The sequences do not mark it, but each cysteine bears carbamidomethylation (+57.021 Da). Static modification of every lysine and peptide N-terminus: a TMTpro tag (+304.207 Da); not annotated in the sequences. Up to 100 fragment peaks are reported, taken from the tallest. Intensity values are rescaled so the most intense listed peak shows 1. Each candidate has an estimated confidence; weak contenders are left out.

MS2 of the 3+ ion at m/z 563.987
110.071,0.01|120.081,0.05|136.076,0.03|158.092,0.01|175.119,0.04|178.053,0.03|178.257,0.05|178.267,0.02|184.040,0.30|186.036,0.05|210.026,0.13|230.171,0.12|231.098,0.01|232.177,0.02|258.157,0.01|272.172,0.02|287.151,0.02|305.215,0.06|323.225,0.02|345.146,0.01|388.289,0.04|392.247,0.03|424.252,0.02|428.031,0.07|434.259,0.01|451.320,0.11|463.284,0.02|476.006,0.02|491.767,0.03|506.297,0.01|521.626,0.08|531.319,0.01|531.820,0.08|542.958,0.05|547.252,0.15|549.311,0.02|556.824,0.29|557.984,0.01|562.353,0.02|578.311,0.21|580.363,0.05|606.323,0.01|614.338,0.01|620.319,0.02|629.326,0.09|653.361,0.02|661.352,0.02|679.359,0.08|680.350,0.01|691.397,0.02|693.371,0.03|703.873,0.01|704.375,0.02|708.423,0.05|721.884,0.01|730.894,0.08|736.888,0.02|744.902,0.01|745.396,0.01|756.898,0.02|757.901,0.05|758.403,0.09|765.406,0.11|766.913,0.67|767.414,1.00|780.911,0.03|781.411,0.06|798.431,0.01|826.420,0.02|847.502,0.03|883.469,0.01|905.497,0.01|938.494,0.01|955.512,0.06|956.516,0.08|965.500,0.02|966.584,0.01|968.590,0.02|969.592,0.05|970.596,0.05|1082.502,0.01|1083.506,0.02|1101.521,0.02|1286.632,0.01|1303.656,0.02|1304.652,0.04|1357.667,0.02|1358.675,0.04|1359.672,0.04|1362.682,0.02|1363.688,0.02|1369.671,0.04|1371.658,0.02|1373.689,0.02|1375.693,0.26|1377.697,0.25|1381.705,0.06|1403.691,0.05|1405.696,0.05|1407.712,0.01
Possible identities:
1) SADTFRQEK: high
Mods: only the fixed ones
Elemental formula: C61[13C]14H122N16[15N]4O23
Monoisotopic mass: 1688.9343 Da
Precursor neutral mass: 1688.939 Da
Ion assignments: 451.320 y1+ | 580.363 y2+ | 708.423 y3+ | 506.297 y5++ | 556.824 y6++ | 614.338 y7++ | 392.247 b1+ | 463.284 b2+ | 578.311 b3+ | 679.359 b4+ | 826.420 b5+ | 491.767 b6++ | 620.319 b8++ | 562.353 y2-H2O+ | 691.397 y3-NH3+ | 847.502 y4-NH3+ | 424.252 y4-NH3++ | 661.352 b4-H2O+ | 965.500 b6-NH3+ | 798.431 a5+ | 557.984 precursor-H2O+++ | 120.081 immonium F | 305.215 cleaved tag

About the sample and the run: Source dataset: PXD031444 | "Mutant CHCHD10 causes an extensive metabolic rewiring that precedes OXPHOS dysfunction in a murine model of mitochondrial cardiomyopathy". Sample organism: Mus musculus. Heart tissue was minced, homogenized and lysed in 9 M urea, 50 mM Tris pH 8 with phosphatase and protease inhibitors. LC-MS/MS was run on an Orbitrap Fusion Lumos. Experimental condition: material: heart. The proteins were cleaved with trypsin. Instrument and fragmentation method: Orbitrap Fusion Lumos, HCD.